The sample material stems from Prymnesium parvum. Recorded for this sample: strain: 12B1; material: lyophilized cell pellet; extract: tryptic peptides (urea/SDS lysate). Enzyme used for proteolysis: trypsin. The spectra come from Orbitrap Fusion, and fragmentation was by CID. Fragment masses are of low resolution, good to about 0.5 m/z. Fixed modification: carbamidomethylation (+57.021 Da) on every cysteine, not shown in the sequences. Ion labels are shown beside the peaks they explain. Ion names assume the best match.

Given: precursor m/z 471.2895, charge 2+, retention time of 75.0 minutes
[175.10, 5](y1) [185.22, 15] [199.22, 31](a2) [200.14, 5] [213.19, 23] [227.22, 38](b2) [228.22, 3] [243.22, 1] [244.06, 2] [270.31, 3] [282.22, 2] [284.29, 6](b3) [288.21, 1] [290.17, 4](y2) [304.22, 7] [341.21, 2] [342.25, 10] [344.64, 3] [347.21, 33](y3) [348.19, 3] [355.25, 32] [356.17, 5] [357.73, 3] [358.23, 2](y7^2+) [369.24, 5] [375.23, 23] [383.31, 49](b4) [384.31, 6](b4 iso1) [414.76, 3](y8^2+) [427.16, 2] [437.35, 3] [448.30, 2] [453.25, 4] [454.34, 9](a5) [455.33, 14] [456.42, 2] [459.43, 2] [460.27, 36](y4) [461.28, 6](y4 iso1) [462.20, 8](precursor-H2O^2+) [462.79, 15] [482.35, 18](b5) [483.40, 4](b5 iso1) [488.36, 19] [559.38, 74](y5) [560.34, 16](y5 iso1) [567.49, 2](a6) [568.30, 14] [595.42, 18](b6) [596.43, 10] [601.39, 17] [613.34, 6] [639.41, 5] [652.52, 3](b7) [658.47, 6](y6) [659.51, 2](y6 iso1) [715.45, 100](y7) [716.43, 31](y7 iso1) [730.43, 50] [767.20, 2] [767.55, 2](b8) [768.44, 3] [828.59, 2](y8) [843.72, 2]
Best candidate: LLGVVIGDR [secure]
Modifications: none
Theoretical neutral mass: 940.5706 Da
Intensity explained: 62%
Bonds covered: 8 of 8
Organism: Prymnesium parvum
Measured neutral mass: 940.564 Da